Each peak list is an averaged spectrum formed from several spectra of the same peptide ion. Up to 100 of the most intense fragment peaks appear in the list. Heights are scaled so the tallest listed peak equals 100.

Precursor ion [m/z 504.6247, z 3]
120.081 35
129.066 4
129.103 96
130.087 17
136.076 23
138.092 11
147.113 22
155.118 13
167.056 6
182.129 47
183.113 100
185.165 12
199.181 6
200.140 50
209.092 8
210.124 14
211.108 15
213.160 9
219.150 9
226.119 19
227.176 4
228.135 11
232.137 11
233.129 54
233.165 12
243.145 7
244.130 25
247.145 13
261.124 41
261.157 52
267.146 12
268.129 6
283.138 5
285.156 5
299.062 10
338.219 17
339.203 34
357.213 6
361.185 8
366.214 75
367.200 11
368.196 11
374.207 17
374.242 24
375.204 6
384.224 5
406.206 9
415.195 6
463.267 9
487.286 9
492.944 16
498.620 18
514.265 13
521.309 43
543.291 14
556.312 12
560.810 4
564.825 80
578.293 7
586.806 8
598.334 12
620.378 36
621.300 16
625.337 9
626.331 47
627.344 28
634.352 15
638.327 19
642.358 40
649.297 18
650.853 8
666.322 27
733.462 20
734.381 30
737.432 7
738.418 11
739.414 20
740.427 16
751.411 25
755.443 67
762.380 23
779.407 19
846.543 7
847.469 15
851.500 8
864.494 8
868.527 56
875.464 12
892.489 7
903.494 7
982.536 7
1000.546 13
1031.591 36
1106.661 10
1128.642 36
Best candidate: QVGVPYIIVFLNK plus a sodium ion in place of a proton (+21.982 Da), site not determined (almost certain)
Fragment annotation: y2 at 283.138, y4 at 543.291, y5 at 642.358, y6 at 755.443, y7 at 868.527, y8 at 1031.591, y9 at 1128.642, y9(2+) at 564.825, b2 at 228.135, b3 at 285.156, b4 at 384.224, y5-NH3 at 625.337, y6-NH3 at 738.418, y7-NH3 at 851.500, y9-NH3(2+) at 556.312, y11-NH3(2+) at 634.352, b2-H2O at 210.124, b2-NH3 at 211.108, b3-H2O at 267.146, b3-NH3 at 268.129, b4-H2O at 366.214, b4-NH3 at 367.200, b5-H2O at 463.267, b6-H2O at 626.331, b7-H2O at 739.414, a2 at 200.140, precursor-H2O(3+) at 498.620, int. PYI at 374.207, int. FLN at 375.204, int. PYII at 487.286, immonium F at 120.081, immonium Y at 136.076, b6-H2O isotope at 627.344, b7-H2O isotope at 740.427

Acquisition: The sample is from Escherichia coli. Fragmentation was carried out by HCD.